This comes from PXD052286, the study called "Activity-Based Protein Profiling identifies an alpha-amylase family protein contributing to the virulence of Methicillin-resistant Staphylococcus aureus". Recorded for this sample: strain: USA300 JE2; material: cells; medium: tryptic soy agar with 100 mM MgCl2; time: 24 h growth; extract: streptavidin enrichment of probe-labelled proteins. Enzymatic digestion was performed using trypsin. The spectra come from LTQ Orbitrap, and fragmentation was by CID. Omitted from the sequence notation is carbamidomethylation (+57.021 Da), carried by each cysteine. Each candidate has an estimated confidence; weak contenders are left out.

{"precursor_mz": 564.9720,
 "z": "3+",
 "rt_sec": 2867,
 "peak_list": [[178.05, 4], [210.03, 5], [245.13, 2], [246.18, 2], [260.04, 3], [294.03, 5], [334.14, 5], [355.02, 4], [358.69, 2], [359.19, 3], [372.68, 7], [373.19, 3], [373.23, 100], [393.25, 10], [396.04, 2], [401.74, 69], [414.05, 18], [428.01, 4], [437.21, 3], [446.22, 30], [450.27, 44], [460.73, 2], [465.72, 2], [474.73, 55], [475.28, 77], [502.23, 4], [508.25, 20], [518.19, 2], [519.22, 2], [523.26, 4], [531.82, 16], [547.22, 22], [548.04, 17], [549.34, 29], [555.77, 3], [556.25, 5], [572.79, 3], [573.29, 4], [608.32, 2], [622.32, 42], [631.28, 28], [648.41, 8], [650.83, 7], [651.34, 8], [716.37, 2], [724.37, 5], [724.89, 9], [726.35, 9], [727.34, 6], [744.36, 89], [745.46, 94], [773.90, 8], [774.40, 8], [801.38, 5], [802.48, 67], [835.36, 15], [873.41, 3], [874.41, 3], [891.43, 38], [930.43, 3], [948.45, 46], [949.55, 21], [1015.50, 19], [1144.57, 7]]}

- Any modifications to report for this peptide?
  The answer is no.

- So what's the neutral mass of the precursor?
  Using (m/z − 1.00728) × 3, the mass is 1691.894 Da.

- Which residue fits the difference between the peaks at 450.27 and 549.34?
  Delta = 99.07; match: valine (V) (residue mass 99.07).

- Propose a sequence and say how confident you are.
  IMQEEIFGPVVGFVK
Match confidence: 0.99

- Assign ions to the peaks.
  373.23 y7^2 | 745.46 y7 | 744.36 b6 | 475.28 y9^2 | 401.74 y8^2 | 802.48 y8 | 948.45 b8 | 450.27 y4 | 891.43 b7 | 549.34 y5 | 631.28 b5 | 949.55 y9 | 531.82 y10^2 | 393.25 y3 | 724.89 y13^2 | 726.35 b6-H2O | 648.41 y6 | 1144.57 b10 | 502.23 b4 | 930.43 b8-H2O | 874.41 b7-NH3 | 373.19 b3 | 873.41 b7-H2O | 246.18 y2 | 716.37 y13-NH3^2 | 245.13 b2 | 518.19 int(MQEE)